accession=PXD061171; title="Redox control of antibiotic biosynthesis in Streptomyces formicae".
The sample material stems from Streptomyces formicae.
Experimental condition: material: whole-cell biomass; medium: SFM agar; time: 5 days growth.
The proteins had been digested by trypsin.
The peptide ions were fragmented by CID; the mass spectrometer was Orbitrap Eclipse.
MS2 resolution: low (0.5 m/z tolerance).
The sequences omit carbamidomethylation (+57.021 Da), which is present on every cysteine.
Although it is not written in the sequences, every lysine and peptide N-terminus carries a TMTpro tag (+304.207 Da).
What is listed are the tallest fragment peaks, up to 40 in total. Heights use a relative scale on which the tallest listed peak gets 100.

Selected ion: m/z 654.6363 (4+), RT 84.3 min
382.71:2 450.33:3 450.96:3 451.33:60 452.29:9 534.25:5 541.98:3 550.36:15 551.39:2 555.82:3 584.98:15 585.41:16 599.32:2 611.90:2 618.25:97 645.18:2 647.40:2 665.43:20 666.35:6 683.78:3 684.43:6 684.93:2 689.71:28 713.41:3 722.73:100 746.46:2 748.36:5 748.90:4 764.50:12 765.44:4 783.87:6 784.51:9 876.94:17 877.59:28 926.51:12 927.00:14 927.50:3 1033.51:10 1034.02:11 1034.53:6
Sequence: IILTHEVSGLGAAGEVVDVK
Conf.: confident
Other candidates: none
PTMs: only the fixed ones | Elemental formula: C105[13C]14H201N25[15N]4O35 | Error: -1.1 ppm | Intensity explained: 35% | Bonds covered: 9 of 19 | Protein match: Large ribosomal subunit protein bL9 (rplI, A0A291QBQ0) | Residues: 3-22
Explained peaks:
- 382.71: y4++
- 451.33: y1+
- 452.29: y1+ iso1
- 550.36: y2+
- 551.39: y2+ iso1
- 555.82: b7++
- 599.32: b8++
- 647.40: y3-H2O+
- 665.43: y3+
- 666.35: y3+ iso1
- 684.43: b10++
- 746.46: y4-H2O+
- 748.36: b12++
- 764.50: y4+
- 765.44: y4+ iso1
- 876.94: b15++
- 926.51: b16++
- 1033.51: b18++